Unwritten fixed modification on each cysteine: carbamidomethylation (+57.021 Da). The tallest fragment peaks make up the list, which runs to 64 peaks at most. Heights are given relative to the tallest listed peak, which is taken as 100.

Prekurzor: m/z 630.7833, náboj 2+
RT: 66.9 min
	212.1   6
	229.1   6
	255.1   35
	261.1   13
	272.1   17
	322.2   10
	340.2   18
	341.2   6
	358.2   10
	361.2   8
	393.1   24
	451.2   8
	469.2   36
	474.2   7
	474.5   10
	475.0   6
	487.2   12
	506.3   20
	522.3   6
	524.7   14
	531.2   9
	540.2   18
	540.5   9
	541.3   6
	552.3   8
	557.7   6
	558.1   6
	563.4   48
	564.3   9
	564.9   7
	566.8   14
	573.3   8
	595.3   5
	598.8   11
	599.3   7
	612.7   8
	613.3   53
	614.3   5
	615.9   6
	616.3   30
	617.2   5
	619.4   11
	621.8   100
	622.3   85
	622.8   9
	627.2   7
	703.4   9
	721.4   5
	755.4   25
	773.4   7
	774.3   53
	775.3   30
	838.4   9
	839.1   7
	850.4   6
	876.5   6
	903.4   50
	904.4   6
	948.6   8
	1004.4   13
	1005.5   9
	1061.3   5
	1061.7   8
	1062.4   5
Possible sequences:
#1 AGAGTEFSFAM(ox)R: 99%
PTMs: oxidation on M11; Chemical formula: C54H81N15O18S; Bonds covered: 10 of 11; Protein's organism: Prymnesium parvum; Residues whose order the peaks leave open: M11-R12
What each peak is:
y(2): 322.2
y(3): 393.1
y(4): 540.2
y(5): 627.2
y(6): 774.3
y(7): 903.4
y(8): 1004.4
y(9): 1061.3
y(9)^2: 531.2
y(10)^2: 566.8
y(11)^2: 595.3
b(5): 358.2
b(6): 487.2
b(8): 721.4
b(5)-18: 340.2
b(6)-18: 469.2
b(7)-18: 616.3
b(9)-18: 850.4
a(4): 229.1
precursor-18^2: 621.8
y(6) iso1: 775.3
y(7) iso1: 904.4
y(8) iso1: 1005.5

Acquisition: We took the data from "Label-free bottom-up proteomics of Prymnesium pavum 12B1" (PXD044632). Species of origin: Prymnesium parvum. Sample details: strain: 12B1; material: lyophilized cell pellet; extract: tryptic peptides (urea/SDS lysate). Proteins were cut into peptides with trypsin. MS/MS on Orbitrap Fusion, fragmentation by CID. Expect fragment mass errors of up to 0.5 m/z.